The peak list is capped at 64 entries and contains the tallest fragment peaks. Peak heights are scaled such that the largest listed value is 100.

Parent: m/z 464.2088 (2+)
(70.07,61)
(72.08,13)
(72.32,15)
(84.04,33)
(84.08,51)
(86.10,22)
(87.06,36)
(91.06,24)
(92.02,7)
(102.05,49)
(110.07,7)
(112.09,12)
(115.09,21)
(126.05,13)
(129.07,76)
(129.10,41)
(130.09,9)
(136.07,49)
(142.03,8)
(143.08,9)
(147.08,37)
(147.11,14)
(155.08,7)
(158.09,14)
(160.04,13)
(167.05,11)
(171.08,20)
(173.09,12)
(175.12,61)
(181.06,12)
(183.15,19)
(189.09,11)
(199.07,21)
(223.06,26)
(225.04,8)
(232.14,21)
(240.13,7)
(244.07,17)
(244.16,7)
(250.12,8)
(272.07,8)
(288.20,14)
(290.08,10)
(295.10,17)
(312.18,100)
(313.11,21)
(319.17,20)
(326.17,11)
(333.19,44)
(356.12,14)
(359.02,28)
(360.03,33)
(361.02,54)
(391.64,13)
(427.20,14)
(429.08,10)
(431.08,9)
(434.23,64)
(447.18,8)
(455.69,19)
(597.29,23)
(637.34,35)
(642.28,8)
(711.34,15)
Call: ESNYTTGR
P(correct): 0.99
Modified residues: none
Chemical formula: C37H58N12O16
Theoretical neutral mass: 926.4094 Da
Source protein: CTP synthase (pyrG, A0A0K2GFH0)
Protein positions: 86-93
Species: Nitrospira moscoviensis
Stretches of unproven order: E1-S2
Peak labels:
- 84.04: E-H2O immonium
- 87.06: N immonium
- 102.05: a1+
- 112.09: R-NH3 immonium
- 136.07: Y immonium
- 158.09: y1-NH3+
- 175.12: y1+
- 189.09: a2+
- 199.07: b2-H2O+
- 232.14: y2+
- 313.11: b3-H2O+
- 333.19: y3+
- 434.23: y4+
- 597.29: y5+
- 711.34: y6+

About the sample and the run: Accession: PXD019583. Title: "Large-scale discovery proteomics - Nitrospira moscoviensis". The analysed material came from Nitrospira moscoviensis. Conditions of this sample: run type: fraction series; strain: M-1; genome: NZ_CP011801.1; material: cells; medium: NOB mineral salts medium with nitrite; setting: membrane bioreactor, steady state; extract: soluble protein fraction, high pH reversed-phase fractionated; fraction: high pH fraction 1. The peptides result from digestion with trypsin. Recorded on Q Exactive.